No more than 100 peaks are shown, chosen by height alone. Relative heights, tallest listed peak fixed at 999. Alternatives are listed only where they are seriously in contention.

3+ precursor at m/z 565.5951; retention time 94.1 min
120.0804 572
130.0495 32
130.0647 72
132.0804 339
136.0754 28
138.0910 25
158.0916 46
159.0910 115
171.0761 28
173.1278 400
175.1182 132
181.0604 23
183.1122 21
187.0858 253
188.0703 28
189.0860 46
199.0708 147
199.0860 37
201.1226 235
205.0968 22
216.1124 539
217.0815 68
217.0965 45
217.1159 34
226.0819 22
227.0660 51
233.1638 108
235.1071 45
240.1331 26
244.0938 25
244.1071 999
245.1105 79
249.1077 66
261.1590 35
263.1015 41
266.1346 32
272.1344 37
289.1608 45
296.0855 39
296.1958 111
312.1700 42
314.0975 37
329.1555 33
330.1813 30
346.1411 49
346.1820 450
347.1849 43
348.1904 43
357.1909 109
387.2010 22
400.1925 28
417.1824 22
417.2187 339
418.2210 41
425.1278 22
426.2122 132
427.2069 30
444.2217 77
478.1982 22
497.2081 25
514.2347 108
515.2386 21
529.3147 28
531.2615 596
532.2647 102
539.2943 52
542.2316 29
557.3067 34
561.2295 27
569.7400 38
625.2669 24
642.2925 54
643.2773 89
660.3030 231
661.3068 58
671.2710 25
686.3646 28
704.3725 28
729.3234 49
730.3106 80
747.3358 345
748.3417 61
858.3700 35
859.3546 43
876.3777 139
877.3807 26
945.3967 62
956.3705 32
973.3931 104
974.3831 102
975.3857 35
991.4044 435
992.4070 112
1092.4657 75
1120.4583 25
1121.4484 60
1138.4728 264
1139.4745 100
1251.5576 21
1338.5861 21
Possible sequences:
1. GWLSLFS[Formyl]ESENAGNR	probable, 90%
Modified residues: formylation on S7; Calculated mass: 1693.7696 Da; Mass error: -3.6 ppm; Matched intensity: 84%; Backbone bonds with an ion: 13 of 14; Measured neutral mass: 1693.763 Da; Residues whose order the peaks leave open: G1-W2
Assigned peaks: y1 = 175.1182; y2 = 289.1608; y3 = 346.1820; y4 = 417.2187; y5 = 531.2615; y5^2 = 266.1346; y6 = 660.3030; y7 = 747.3358; y8 = 876.3777; y9 = 991.4044; y10 = 1138.4728; y10^2 = 569.7400; y11 = 1251.5576; y12 = 1338.5861; b2 = 244.1071; b3 = 357.1909; b4 = 444.2217; b5 = 557.3067; b6 = 704.3725; y1-NH3 = 158.0916; y2-NH3 = 272.1344; y3-NH3 = 329.1555; y4-NH3 = 400.1925; y5-NH3 = 514.2347; y6-H2O = 642.2925; y6-NH3 = 643.2773; y7-H2O = 729.3234; y7-NH3 = 730.3106; y8-H2O = 858.3700; y8-NH3 = 859.3546; y9-H2O = 973.3931; y9-NH3 = 974.3831; y10-H2O = 1120.4583; y10-NH3 = 1121.4484; y10-NH3^2 = 561.2295; b4-H2O = 426.2122; b5-H2O = 539.2943; b6-H2O = 686.3646; a2 = 216.1124; a5 = 529.3147; internal LS-CO = 173.1278; internal LS-H2O = 183.1122; internal ES-CO = 189.0860; internal ES-H2O = 199.0708; internal LS = 201.1226; internal ES = 217.0815; internal EN-H2O = 226.0819; internal LF-CO = 233.1638; internal FS[Formyl]-CO = 235.1071; internal EN = 244.0938; internal LF = 261.1590; internal FS[Formyl] = 263.1015; internal SLF-H2O = 330.1813; internal SLF = 348.1904; internal WLS = 387.2010; imm F = 120.0804; imm W = 159.0910; a2 13C = 217.1159; b2 13C = 245.1105; y3 13C = 347.1849; y4 13C = 418.2210; y5-NH3 13C = 515.2386; y5 13C = 532.2647; y6 13C = 661.3068; y7 13C = 748.3417; y8 13C = 877.3807; y9-NH3 13C = 975.3857; y9 13C = 992.4070; y10 13C = 1139.4745

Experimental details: Species sampled: Nitrososphaera viennensis EN76. Conditions of this sample: strain: EN76; material: membrane protein complex (ammonia monooxygenase band); treatment: DSSO cross-linking; medium: freshwater medium with ammonium chloride and pyruvate, continuous culture; extract: DDM membrane extract, BN-PAGE band 7. Digestion of the proteins employed trypsin. Instrument and fragmentation method: Q Exactive HF, HCD.